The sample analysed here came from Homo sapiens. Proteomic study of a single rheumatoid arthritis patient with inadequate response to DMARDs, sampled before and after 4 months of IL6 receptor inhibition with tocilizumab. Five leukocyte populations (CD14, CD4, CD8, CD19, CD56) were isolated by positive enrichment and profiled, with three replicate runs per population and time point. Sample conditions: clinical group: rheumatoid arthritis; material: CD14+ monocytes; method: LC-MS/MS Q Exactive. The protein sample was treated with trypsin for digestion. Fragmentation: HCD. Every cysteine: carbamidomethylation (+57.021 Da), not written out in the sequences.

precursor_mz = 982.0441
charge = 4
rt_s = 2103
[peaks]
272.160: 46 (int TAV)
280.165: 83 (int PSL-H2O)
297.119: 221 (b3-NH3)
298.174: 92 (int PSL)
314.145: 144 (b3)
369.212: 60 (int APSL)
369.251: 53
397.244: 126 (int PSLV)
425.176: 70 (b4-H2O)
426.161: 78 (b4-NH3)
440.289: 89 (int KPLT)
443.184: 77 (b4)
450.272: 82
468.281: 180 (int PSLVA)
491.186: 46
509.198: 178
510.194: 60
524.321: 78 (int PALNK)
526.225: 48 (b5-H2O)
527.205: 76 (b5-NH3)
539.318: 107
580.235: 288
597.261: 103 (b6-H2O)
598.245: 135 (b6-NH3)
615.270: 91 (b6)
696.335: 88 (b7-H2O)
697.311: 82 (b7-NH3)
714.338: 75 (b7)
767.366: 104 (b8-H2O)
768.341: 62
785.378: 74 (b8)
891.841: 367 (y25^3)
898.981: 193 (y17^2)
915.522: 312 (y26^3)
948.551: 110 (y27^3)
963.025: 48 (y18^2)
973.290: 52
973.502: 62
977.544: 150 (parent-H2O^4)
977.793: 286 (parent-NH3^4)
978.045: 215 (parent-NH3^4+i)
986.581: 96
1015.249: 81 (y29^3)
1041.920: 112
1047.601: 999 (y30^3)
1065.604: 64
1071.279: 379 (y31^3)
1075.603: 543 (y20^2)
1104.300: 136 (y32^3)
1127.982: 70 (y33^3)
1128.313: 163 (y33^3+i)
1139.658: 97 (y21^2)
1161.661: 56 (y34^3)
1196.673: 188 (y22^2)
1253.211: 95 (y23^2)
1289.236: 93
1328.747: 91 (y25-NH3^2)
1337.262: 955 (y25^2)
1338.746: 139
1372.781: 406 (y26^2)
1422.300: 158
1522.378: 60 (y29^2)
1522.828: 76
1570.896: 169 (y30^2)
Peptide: QGQETAVAPSLVAPALNKPKKPLTSSSAAPQRPISTQR (prob. 0.90)
Modified residues: none; Cleavages seen: 16 of 37; Protein: Microtubule-associated protein RP/EB family member 1 (MAPRE1, Q15691); Protein positions: 131-168; Neutral mass: 3924.147 Da